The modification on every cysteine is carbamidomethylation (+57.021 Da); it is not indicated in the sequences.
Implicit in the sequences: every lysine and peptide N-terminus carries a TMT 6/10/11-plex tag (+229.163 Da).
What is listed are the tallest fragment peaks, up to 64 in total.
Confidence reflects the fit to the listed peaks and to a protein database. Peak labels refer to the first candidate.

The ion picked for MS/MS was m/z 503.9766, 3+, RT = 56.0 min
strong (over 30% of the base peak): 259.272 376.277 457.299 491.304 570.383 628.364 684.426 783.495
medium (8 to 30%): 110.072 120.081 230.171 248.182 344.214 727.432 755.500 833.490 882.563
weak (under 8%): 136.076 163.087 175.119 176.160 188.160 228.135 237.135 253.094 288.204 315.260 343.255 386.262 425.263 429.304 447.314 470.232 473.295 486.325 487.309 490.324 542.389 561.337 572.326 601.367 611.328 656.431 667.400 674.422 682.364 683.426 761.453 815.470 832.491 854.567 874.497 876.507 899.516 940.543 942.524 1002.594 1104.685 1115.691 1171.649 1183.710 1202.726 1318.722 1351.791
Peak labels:
| m/z | ion |
|---|---|
| 376.28 | y1 |
| 491.30 | y2 |
| 628.36 | y3 |
| 727.43 | y4 |
| 940.54 | y6 |
| 344.21 | b1 |
| 457.30 | b2 |
| 570.38 | b3 |
| 684.43 | b4 |
| 783.50 | b5 |
| 882.56 | b6 |
| 473.30 | y2-H2O |
| 667.40 | b4-NH3 |
| 1002.59 | b7-NH3 |
| 429.30 | a2 |
| 542.39 | a3 |
| 656.43 | a4 |
| 755.50 | a5 |
| 854.57 | a6 |
| 228.14 | int(LN) |
| 237.14 | int(VH) |
| 253.09 | int(HD) |
| 110.07 | imm. H |
| 230.17 | whole tag |
Peptide call: NLLNVVHDK (prob. 0.99)
Monoisotopic mass: 1508.9081 Da
Mass error: -0.1 ppm
Observed mass: 1508.908 Da

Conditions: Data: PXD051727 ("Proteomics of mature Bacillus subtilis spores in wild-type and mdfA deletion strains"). Species: Bacillus subtilis PY79. The sample: strain: PY79; material: mature spores; extract: high pH reversed-phase peptide fraction; fraction: 6. The digesting enzyme was trypsin. Spectra from Orbitrap Fusion.